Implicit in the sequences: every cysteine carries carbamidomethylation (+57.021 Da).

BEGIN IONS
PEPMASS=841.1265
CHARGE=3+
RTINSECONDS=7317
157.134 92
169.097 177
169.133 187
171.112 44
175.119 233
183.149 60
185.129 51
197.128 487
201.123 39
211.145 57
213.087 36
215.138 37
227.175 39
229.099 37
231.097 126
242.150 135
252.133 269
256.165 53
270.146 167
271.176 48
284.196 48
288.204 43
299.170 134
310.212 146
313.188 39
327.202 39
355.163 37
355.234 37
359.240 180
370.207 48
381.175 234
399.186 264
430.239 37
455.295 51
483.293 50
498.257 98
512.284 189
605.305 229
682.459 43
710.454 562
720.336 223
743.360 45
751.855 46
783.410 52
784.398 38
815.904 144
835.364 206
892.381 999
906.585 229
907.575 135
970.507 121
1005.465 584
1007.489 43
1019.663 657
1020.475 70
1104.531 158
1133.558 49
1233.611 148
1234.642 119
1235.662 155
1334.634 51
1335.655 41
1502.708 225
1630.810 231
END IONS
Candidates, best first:
  KVAIAAGVPVIPATEVLGDDMDAIR (confident, 99%)
Modified residues: none
Molecular formula: C111H189N29O35S
Theoretical neutral mass: 2520.3622 Da
Matched intensity: 76%
Bonds covered: 13 of 24
Precursor neutral mass: 2520.358 Da
Order taken from the database: K1-V8, P9-V10, P12-A13, T14-E15, M21-D22
Explained peaks:
892.381: y8
1019.663: b11
1005.465: y9
710.454: b8
197.128: VP internal
252.133: PAT-H2O internal
399.186: PATE internal
175.119: y1
906.585: b10
605.305: y5
1502.708: y14
720.336: y6
835.364: y7
169.133: VP-CO internal
359.240: y3
169.097: PA internal
270.146: PAT internal
1104.531: y10
310.212: PVI internal
299.170: AAGV internal
231.097: TE internal
498.257: PATEV internal
157.134: AI-CO internal
211.145: b2-NH3
256.165: AIA internal
1334.634: y12
185.129: AI internal
284.196: VAI internal
271.176: y2-NH3
751.855: y14 2+
743.360: y14-NH3 2+
171.112: VA internal
288.204: y2
682.459: a8
313.188: IAAG internal
327.202: AIAA internal
355.234: VAIA internal
213.087: TE-H2O internal

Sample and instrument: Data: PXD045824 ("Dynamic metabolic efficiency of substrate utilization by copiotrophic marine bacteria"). Organisms in this study: Alteromonas macleodii and Ruegeria pomeroyi DSS-3. Sample details: strain: DSS-3; material: cells; medium: acetate. Protease for the digest: trypsin. Tandem mass spectra were obtained on Orbitrap Fusion.